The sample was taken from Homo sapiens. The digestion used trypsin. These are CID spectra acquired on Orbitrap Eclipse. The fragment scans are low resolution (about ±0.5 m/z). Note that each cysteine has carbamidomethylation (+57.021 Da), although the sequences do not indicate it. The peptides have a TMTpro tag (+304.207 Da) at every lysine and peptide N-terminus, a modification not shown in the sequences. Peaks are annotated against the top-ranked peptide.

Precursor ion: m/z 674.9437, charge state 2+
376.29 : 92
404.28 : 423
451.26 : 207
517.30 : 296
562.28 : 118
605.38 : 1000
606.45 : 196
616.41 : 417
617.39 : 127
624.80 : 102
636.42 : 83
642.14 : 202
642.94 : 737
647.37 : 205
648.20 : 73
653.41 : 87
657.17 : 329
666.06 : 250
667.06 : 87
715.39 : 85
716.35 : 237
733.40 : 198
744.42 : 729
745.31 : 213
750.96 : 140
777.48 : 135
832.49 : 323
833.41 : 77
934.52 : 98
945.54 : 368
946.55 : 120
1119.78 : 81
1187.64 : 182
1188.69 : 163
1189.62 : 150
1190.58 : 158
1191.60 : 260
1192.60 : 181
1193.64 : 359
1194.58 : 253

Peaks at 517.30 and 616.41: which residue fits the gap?
The two peaks differ by 99.11; this matches valine (V), residue mass 99.07.

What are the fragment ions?
  451.26 y1
  605.38 y3
  733.40 y4
  832.49 y5
  945.54 y6
  404.28 b1
  517.30 b2
  616.41 b3
  744.42 b4
  715.39 y4-H2O
  716.35 y4-NH3
  376.29 a1
  666.06 p-H2O(2+)
  606.45 y3 iso1
  617.39 b3 iso1
  745.31 b4 iso1
  833.41 y5 iso1
  946.55 y6 iso1

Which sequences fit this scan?
1. VIVQPGK [0.99]

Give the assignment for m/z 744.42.
The peak at m/z 744.42 comes from b4, that is, the first 4 residues (VIVQ), charge 1+.